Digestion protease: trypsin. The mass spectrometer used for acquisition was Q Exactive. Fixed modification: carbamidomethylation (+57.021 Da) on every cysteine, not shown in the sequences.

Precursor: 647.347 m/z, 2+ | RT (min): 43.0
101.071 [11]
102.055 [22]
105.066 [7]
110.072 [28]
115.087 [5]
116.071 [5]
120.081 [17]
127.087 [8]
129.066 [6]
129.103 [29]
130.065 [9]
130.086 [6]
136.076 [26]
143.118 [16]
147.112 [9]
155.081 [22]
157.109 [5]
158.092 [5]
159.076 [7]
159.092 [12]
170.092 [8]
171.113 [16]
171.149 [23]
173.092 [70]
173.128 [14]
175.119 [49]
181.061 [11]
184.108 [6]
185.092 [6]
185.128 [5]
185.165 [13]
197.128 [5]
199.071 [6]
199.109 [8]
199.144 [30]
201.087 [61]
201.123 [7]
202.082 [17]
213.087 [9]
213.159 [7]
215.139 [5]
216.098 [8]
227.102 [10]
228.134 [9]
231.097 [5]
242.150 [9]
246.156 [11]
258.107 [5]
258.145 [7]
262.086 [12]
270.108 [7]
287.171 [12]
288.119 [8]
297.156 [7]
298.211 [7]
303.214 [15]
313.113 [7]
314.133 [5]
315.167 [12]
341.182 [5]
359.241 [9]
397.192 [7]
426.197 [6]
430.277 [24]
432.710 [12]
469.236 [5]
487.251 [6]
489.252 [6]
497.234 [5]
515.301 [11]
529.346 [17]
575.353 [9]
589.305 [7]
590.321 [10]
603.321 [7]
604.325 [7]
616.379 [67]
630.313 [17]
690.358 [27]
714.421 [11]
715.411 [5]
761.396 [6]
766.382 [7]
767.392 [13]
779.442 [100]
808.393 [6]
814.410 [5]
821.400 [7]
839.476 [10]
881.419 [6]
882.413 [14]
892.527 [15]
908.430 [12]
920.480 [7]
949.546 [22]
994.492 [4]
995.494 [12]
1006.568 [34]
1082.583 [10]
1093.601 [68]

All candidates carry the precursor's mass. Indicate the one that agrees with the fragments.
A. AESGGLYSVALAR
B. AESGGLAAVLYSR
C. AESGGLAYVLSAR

The answer is A. Count the b and y ions that match: 13 for A, 8 for B and 9 for C.

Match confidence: 90%
Explained peaks: E immonium = 102.055 | Y immonium = 136.076 | GL-CO internal = 143.118 | y1-H2O = 157.109 | y1-NH3 = 158.092 | GL internal = 171.113 | a2 = 173.092 | y1 = 175.119 | AL internal = 185.128 | b2 = 201.087 | SGG internal = 202.082 | GGL internal = 228.134 | y2 = 246.156 | SVA internal = 258.145 | b3-H2O = 270.108 | b3 = 288.119 | SGGL internal = 315.167 | y3 = 359.241 | y4 = 430.277 | b6-H2O = 497.234 | y5 = 529.346 | y6 = 616.379 | y7 = 779.442 | y8 = 892.527 | y9 = 949.546 | y10 = 1006.568 | y11 = 1093.601
Probable co-eluting peptide: VVVLDYGSGNLR [z=2] - b2 = 199.144 | b3 = 298.211 | y6 = 603.321 | y7 = 766.382 | y9 = 994.492